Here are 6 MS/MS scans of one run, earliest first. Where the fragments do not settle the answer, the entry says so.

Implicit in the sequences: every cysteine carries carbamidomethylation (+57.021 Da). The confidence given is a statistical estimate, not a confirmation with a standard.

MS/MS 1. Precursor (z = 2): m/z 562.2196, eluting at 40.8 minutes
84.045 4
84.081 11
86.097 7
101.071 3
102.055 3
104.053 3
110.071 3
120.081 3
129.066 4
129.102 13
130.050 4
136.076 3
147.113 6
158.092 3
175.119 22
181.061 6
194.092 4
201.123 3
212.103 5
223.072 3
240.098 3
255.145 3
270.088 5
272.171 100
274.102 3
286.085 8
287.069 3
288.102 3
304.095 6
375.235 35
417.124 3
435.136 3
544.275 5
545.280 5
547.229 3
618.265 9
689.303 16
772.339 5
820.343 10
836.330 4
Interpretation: [+42.0106]-NM[+15.9949]MAACDPR
Assignment confidence: good
Share of listed intensity explained: 58%
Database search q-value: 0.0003
Explained peaks: 272.17 y2, 175.12 y1, 689.30 y6, 820.34 y7, 618.27 y5, 286.09 b2-H2O, 304.10 b2, 129.07 a1, 255.15 y2-NH3, 547.23 y4, 104.05 immonium M, 158.09 y1-NH3, 417.12 b3-H2O, 435.14 b3, 287.07 b2-NH3, 240.10 b2-CH4SO

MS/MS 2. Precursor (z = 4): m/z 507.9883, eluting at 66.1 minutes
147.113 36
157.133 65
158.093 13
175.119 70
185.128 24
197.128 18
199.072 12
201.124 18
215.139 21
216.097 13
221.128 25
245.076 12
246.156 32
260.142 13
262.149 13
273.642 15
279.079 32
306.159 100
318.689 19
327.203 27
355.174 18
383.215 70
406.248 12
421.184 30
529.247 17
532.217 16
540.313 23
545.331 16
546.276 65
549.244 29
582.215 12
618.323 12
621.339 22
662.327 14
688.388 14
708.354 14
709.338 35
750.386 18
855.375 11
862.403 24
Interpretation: ALEDETKNHEAQ[+0.9840]IQDMR
Assignment confidence: fair
Competing matches: ALEDETKN[+0.9840]HEAQIQDMR [speculative]
Protein: Myosin-10 (Myh10, Q61879)
Position in protein: 1182-1198
Explained peaks for the leading candidate: 306.16 y2, 175.12 y1, 157.13 a2, 421.18 y3, 549.24 y4, 862.40 y7, 185.13 b2, 532.22 y4-NH3, 662.33 y5, 158.09 y1-NH3

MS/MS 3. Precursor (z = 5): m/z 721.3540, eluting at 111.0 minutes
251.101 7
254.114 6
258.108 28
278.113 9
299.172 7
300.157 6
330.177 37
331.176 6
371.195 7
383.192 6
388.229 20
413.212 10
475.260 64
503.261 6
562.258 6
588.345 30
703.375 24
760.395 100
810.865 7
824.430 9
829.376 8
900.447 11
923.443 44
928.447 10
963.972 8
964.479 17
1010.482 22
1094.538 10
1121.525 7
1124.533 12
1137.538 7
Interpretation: TSSLPGYGKN[+0.9840]GLHRPVSTDFAQYNSYGDISGGVR via the M+1 peak
Assignment confidence: tentative
Competing matches: TSSLPGYGKNGLHRPVSTDFAQYNSYGDISGGVR via the M+2 peak [speculative]
Explained peaks for the leading candidate: 760.40 y8, 475.26 y5, 923.44 y9, 588.35 y6, 258.11 b3-H2O, 703.38 y7, 1010.48 y10, 388.23 y4, 1124.53 y11, 824.43 b16-H2O++, 278.11 int. YN, 371.20 b4-H2O, 251.10 int. SY, 503.26 int. PGYGK

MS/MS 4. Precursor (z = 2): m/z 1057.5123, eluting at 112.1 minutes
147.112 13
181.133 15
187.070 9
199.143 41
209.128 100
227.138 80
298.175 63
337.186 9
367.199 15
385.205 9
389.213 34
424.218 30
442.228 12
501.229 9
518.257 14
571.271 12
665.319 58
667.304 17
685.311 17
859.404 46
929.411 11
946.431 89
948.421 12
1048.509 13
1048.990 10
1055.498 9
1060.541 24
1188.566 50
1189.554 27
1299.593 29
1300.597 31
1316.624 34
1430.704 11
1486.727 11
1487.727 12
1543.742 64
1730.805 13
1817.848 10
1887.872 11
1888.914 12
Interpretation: [+42.0106]-LAASGEGGLQELSGHFENQK
Assignment confidence: good
Share of listed intensity explained: 88%
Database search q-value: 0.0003
Protein: Drebrin (Dbn1, Q9QXS6)
Position in protein: 43-62
Explained peaks: 209.13 b2-H2O, 946.43 y8, 227.14 b2, 1543.74 y14, 298.18 b3, 665.32 y5, 1188.57 y10, 859.40 y7, 199.14 a2, 1316.62 y11, 389.21 y3, 1300.60 y11-NH3 isotope, 424.22 b5-H2O, 1299.59 y11-NH3, 667.30 b8-H2O, 685.31 b8, 367.20 b4-H2O, 518.26 y4, 1048.51 precursor-H2O++, 147.11 y1, 571.27 b6, 1487.73 y13 isotope, 442.23 b5, 1486.73 y13, 929.41 y8-NH3, 1887.87 y18, 1048.99 precursor-NH3++, 1055.50 b11, 501.23 y4-NH3, 187.07 int. GE, 385.21 b4

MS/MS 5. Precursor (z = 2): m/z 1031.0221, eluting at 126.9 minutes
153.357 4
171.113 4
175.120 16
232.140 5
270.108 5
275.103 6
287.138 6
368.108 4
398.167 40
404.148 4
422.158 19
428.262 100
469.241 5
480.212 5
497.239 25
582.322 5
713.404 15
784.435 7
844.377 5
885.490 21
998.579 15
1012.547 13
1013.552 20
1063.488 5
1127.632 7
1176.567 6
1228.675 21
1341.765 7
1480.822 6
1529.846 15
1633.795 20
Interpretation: KACGDSTLTQ[+0.9840]ITAGLDPVGR
Assignment confidence: good
Share of listed intensity explained: 61%
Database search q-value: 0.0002
Protein: Guanine nucleotide-binding protein G(I)/G(S)/G(T) subunit beta-2 (Gnb2, P62880)
Position in protein: 23-42
Explained peaks: 428.26 y4, 1228.68 y12, 885.49 y9, 1633.80 b16, 175.12 y1, 1529.85 y15, 998.58 y10, 713.40 y7, 1127.63 y11, 784.44 y8, 1341.77 y13, 1176.57 b11, 1063.49 b10, 232.14 y2, 171.11 int. GL

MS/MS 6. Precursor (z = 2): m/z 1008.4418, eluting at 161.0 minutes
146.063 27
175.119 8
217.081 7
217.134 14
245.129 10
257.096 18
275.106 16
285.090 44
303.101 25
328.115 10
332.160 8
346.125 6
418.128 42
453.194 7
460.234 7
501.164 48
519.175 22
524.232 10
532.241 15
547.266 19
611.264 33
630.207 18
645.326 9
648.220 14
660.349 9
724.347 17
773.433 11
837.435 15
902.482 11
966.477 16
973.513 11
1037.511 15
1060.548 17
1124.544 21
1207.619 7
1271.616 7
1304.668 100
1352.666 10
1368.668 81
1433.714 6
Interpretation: [+42.0106]-MEDTEPFSAELLSAMM[+15.9949]R
Assignment confidence: tentative
Competing matches: [+42.0106]-MEDTEPFSAELLSAM[+15.9949]MR [tentative]
Protein: Guanine nucleotide-binding protein G(o) subunit alpha (Gnao1, P18872)
Position in protein: 114-130
Explained peaks for the leading candidate: 1304.67 y12-CH4SO, 1368.67 y12, 501.16 b4-H2O, 285.09 b2-H2O, 418.13 b3, 611.26 y5, 146.06 a1, 303.10 b2, 519.18 b4, 1124.54 y10, 547.27 y5-CH4SO, 630.21 b5-H2O, 724.35 y6, 1060.55 y10-CH4SO, 966.48 y8, 275.11 a2, 532.24 int. PFSAE, 837.44 y7, 1037.51 y9, 217.13 int. PF-CO, 648.22 b5, 773.43 y7-CH4SO, 902.48 y8-CH4SO, 973.51 y9-CH4SO, 328.12 int. EDT-H2O, 245.13 int. PF, 524.23 y4, 645.33 int. PFSAEL, 660.35 y6-CH4SO, 332.16 int. PFS, 175.12 y1, 460.23 y4-CH4SO, 453.19 y3, 217.08 int. DT, 1207.62 y11-CH4SO, 1271.62 y11, 1433.71 y13-CH4SO, 346.13 int. EDT

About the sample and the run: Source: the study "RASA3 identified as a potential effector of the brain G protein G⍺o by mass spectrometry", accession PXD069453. Biological source: Mus musculus. The study asks whether activated Gαo directly binds effector proteins in the brain. Gαo complexes were immunopurified from mouse brain lysates pretreated with GDP or GTPγS, with control IgG immunoprecipitations as negative controls, in triplicate, and analysed by LC-MS/MS to find proteins enriched with active Gαo. Sample details: material: whole brain lysate immunoprecipitate; treatment: anti-Gαo IP, GDP; dose: 100 µM nucleotide; extract: gel plug in-gel tryptic digest. Digestion protease: trypsin. The peptides were measured on Q Exactive Plus.